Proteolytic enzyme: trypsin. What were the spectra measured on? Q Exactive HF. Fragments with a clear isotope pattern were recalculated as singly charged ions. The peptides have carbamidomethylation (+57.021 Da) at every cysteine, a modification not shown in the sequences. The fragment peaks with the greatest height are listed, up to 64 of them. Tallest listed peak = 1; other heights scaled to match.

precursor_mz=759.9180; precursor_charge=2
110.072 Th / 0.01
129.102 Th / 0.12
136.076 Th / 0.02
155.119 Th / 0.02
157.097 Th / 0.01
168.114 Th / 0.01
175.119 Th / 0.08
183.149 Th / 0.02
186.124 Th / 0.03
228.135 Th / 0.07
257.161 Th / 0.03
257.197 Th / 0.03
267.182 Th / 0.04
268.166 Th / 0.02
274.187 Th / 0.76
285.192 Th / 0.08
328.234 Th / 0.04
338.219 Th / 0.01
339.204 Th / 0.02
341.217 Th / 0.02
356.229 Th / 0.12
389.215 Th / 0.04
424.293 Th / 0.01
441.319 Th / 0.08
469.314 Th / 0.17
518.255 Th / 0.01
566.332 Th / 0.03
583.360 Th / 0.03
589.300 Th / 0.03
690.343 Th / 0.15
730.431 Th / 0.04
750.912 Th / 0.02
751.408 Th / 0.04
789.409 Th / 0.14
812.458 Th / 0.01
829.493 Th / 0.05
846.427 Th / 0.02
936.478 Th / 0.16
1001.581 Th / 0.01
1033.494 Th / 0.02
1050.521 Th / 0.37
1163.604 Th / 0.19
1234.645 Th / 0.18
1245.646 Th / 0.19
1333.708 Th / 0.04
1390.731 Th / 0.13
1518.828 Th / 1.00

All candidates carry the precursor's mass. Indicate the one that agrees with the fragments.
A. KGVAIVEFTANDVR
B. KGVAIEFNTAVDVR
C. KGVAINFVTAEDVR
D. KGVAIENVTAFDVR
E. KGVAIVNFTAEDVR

Selected: C, KGVAINFVTAEDVR. Compare the matched b and y ions: 13 for A, 13 for B, 22 for C, 13 for D and 18 for E.

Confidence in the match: firm, 99%
Labelled peaks: 1518.828: p, 274.187: y2, 1050.521: y9, 1245.646: b12, 1163.604: y10, 1234.645: y11, 469.314: b5, 936.478: y8, 690.343: y6, 789.409: y7, 1390.731: y13, 356.229: b4, 129.102: int. GV-28, 285.192: b3, 441.319: a5, 175.119: y1, 228.135: int. IN, 829.493: b8, 751.408: p-17^2, 267.182: b3-18, 328.234: a4, 389.215: y3, 730.431: b7, 1333.708: y12, 257.161: y2-17, 566.332: b6-17, 589.300: y5, 186.124: b2, 583.360: b6, 257.197: a3, 1033.494: y9-17, 339.204: b4-17, 341.217: int. GVAI, 750.912: p-18^2, 268.166: b3-17, 518.255: y4, 157.097: int. GV, 338.219: b4-18, 1001.581: b10, 168.114: b2-18